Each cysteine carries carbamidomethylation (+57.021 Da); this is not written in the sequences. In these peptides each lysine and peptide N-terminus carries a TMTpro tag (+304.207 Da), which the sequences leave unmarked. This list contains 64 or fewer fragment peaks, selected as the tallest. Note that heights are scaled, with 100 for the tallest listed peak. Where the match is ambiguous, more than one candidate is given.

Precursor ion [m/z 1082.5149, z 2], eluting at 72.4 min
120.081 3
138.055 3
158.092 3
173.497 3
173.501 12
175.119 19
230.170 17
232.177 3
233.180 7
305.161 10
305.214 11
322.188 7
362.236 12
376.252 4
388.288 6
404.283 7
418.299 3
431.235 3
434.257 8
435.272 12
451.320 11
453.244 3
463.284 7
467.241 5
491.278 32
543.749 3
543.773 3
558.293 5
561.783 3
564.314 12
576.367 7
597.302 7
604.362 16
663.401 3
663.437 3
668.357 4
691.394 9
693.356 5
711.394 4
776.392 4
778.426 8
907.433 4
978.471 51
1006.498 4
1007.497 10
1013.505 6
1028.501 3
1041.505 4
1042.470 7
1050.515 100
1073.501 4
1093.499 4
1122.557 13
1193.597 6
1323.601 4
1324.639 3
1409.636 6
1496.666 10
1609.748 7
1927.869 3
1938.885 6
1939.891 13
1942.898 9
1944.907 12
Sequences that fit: {"GEISSTQDAMM(ox)EEIFR": 0.90, "GEISSTQDAM(ox)MEEIFR": 0.10}
Too few site-determining ions to place the modification firmly.
PTMs: oxidation on M11
Calculated monoisotopic mass: 2163.0149 Da
Share of listed intensity explained: 66%
Bonds covered: 13 of 15
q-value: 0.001
Taxon: Rattus norvegicus
Stretches of unproven order: T6-D8
Peak annotations (top candidate):
ion	m/z
Imm-F	120.081
y1-NH3+	158.092
y1+	175.119
y2-NH3+	305.161
tag ion	305.214
y2+	322.188
b1+	362.236
y3+	435.272
a2+	463.284
b2+	491.278
y4+	564.314
a3+	576.367
b3+	604.362
a4+	663.401
b4+	691.394
y5+	693.356
y6-CH4SO+	776.392
b5+	778.426
y7-CH4SO+	907.433
y8-CH4SO+	978.471
y8+	1042.470
p-CH4SO++	1050.515
p-H2O++	1073.501
y9-CH4SO+	1093.499
b8+	1122.557
b9+	1193.597
b10+	1324.639
y12-CH4SO+	1409.636
y13-CH4SO+	1496.666
y14-CH4SO+	1609.748

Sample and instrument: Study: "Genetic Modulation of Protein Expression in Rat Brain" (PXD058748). In terms of species, the sample is from Rattus norvegicus. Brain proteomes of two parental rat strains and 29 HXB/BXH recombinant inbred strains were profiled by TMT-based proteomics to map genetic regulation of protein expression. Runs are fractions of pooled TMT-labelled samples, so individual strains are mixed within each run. Digest: trypsin. Peptides were fragmented with HCD and the spectra were recorded on Orbitrap Fusion.